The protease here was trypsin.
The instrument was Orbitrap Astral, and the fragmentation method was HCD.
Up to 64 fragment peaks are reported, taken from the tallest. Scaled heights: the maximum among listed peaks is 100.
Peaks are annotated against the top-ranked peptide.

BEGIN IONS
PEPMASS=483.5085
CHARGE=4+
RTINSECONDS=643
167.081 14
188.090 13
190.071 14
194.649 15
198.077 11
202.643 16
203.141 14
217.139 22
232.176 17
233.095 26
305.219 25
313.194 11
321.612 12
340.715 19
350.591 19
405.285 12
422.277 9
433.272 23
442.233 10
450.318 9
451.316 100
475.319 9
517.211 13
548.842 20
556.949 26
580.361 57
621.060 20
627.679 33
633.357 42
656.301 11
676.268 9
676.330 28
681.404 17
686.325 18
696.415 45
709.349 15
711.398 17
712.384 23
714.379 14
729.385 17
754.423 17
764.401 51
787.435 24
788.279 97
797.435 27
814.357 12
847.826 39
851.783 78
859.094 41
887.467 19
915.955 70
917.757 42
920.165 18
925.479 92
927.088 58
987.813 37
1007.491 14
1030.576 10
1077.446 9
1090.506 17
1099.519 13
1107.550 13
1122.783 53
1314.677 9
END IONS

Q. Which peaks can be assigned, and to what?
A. 451.316 [y1 +K[TMTpro]], 580.361 [y2 +E], 711.398 [y3 +M], 433.272 [b1 +[TMTpro]-Q], 633.357 [b3 +AE], 764.401 [b4 +M], 1107.550 [b7 +LDD], 1090.506 [b7-NH3], 405.285 [a1]

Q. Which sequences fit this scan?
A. [TMTpro]-QAEMLDDLMEK[TMTpro] (confidence 0.99)

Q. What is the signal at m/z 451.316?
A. The m/z 451.316 peak is y1, meaning the last residue (K), charge 1+.

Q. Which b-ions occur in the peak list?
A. b1, b3, b4 and b7.

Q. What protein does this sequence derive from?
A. Adenylate kinase 2, mitochondrial (AK2, P54819), residues 107 to 117.